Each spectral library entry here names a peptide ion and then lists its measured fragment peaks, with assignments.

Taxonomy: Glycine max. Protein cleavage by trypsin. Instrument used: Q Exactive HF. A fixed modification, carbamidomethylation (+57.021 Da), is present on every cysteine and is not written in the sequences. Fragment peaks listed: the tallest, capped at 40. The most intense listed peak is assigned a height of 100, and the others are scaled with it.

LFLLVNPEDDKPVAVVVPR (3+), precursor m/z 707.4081
1. 1420.77=19 [y13]
2. 1115.57=10
3. 965.64=10
4. 964.63=17 [y9]
5. 836.54=84 [y8]
6. 794.45=12
7. 711.40=15
8. 659.35=11
9. 640.42=12 [y6]
10. 585.25=23 [internal PEDDK]
11. 569.38=11 [y5]
12. 487.29=41
13. 457.16=20 [internal PEDD]
14. 375.20=10
15. 374.24=41 [b3]
16. 365.22=14
17. 342.13=14 [internal PED]
18. 327.20=12 [internal LVN]
19. 326.24=16 [internal LLV]
20. 288.20=11
21. 276.17=20
22. 272.17=18 [y2]
23. 261.16=92 [b2]
24. 245.13=20
25. 233.16=100 [a2]
26. 227.17=25 [internal LL]
27. 227.10=10 [internal PE]
28. 217.13=20
29. 214.12=13 [internal VN]
30. 213.16=52 [internal LV]
31. 212.10=16 [internal NP]
32. 211.14=26
33. 201.12=12
34. 199.18=33 [internal LL-CO]
35. 185.16=47 [internal LV-CO]
36. 183.15=28
37. 175.12=23 [y1]
38. 169.10=10
39. 159.09=13
40. 147.11=24
Est. probability: 0.99